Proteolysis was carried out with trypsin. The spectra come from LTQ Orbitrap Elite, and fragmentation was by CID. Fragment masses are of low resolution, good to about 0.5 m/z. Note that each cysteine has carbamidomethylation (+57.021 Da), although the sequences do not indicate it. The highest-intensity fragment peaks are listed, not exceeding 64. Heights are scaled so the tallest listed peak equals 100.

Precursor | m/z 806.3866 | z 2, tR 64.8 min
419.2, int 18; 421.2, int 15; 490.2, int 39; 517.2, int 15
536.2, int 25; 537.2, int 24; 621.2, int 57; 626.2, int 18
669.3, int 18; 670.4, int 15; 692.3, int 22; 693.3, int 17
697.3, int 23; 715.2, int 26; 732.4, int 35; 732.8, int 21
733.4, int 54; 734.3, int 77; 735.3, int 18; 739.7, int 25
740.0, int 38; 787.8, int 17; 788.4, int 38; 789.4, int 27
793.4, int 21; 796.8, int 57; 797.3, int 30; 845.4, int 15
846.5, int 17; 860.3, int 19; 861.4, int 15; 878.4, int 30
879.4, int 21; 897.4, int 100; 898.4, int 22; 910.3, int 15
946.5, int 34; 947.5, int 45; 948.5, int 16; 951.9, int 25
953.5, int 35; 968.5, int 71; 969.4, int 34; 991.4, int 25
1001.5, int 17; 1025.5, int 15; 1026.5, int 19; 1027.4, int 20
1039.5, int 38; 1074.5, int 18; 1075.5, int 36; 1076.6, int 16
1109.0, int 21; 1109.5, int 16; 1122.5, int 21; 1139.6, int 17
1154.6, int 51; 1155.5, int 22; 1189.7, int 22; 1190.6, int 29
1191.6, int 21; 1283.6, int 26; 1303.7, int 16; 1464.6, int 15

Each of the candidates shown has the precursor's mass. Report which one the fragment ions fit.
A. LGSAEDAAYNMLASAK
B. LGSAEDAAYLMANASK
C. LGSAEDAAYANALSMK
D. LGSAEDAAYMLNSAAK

Chosen: B (LGSAEDAAYLMANASK).

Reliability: 99%
Peak identities: y(4)+ at 419.2 | y(5)+ at 490.2 | y(6)+ at 621.2 | b(7)-H2O+ at 626.2 | b(8)-H2O+ at 697.3 | b(8)+ at 715.2 | y(7)+ at 734.3 | y(7)+ 13C at 735.3 | prec-H2O++ at 797.3 | b(9)-H2O+ at 860.3 | b(9)+ at 878.4 | y(8)+ at 897.4 | y(8)+ 13C at 898.4 | y(9)+ at 968.5 | y(9)+ 13C at 969.4 | b(10)+ at 991.4 | y(10)+ at 1039.5 | b(11)+ at 1122.5 | y(11)+ at 1154.6 | y(11)+ 13C at 1155.5 | y(12)+ at 1283.6